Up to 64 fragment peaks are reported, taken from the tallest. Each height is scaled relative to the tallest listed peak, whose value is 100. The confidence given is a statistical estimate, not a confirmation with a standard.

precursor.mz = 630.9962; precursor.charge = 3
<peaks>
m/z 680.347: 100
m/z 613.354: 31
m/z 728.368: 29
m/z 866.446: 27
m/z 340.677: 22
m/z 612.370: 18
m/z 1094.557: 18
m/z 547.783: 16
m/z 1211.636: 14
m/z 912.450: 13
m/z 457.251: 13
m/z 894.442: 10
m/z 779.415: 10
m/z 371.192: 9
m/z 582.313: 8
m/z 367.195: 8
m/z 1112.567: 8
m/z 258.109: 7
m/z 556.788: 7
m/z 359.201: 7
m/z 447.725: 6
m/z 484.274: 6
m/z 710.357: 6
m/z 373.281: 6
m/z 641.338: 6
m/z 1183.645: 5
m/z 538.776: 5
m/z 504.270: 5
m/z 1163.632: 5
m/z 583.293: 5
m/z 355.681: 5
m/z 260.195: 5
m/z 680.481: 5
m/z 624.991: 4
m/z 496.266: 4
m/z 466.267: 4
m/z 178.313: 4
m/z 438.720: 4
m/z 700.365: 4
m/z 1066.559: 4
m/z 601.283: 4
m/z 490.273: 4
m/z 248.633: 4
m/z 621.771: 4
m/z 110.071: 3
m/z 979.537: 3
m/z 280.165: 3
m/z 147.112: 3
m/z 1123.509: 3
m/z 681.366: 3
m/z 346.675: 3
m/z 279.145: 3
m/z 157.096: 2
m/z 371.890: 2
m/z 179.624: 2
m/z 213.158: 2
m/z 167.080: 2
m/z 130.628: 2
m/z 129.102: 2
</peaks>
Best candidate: RASAAPSSPSLSVPSHPSR (very high, 99%)
Monoisotopic mass: 1889.9708 Da
Bond coverage: 11 of 18
Species: Rhodotorula toruloides
Precursor neutral mass: 1889.967 Da
Assigned peaks:
| m/z | ion |
|---|---|
| 359.20 | y3 |
| 496.27 | y4 |
| 248.63 | y4^2 |
| 583.29 | y5 |
| 680.35 | y6 |
| 340.68 | y6^2 |
| 779.42 | y7 |
| 866.45 | y8 |
| 979.54 | y9 |
| 490.27 | y9^2 |
| 1066.56 | y10 |
| 582.31 | y11^2 |
| 457.25 | b5 |
| 641.34 | b7 |
| 728.37 | b8 |
| 912.45 | b10 |
| 1112.57 | b12 |
| 556.79 | b12^2 |
| 1211.64 | b13 |
| 710.36 | b8-H2O |
| 355.68 | b8-H2O^2 |
| 894.44 | b10-H2O |
| 447.73 | b10-H2O^2 |
| 504.27 | b11-H2O^2 |
| 1094.56 | b12-H2O |
| 547.78 | b12-H2O^2 |
| 1183.65 | a13 |
| 624.99 | precursor-H2O^3 |
| 371.19 | int. SVPS |
| 484.27 | int. PSLSV |
| 110.07 | H immonium |

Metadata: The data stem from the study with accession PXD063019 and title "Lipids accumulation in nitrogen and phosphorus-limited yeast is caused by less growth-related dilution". Organisms in this study: Yarrowia lipolytica and Rhodotorula toruloides. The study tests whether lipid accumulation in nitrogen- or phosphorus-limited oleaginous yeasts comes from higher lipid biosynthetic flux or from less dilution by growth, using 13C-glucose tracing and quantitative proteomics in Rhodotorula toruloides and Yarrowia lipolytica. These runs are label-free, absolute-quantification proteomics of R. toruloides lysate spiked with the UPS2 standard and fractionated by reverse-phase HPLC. Proteins were subjected to digestion with trypsin. Note that fragmentation was by HCD.